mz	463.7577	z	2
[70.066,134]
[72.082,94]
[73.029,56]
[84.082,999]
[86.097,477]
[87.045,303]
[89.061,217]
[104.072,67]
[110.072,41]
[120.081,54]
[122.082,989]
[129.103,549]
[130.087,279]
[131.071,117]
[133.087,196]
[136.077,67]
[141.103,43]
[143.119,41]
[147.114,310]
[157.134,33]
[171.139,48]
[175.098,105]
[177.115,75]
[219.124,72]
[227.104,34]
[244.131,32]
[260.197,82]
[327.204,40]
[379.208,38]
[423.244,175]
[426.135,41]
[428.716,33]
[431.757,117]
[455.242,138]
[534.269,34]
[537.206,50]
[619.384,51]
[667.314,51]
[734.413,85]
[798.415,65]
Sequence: KDYM[Oxidation]IIK (99%)
Formula: C42H71N9O12S
Precursor error: +7.1 ppm
Explained intensity: 53%
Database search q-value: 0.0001
Measured neutral mass: 925.501 Da
Peak assignments: imm K-NH3 = 84.082, imm L/I = 86.097, y1-H2O = 129.103, y1-NH3 = 130.087, imm Y = 136.077, y1 = 147.114, b2-NH3 = 227.104, b2 = 244.131, y2 = 260.197, DYM[Oxidation] internal = 426.135, precursor-CH4SO²⁺ = 431.757, precursor-NH3²⁺ = 455.242, b4-NH3 = 537.206, y5-CH4SO = 619.384, b5 = 667.314, y6-CH4SO = 734.413, y6 = 798.415

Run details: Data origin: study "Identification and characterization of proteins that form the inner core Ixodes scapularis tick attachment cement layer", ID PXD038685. Organisms in this study: Ixodes scapularis and Oryctolagus cuniculus. Peptides were generated by digestion with trypsin. The data come from Q Exactive HF.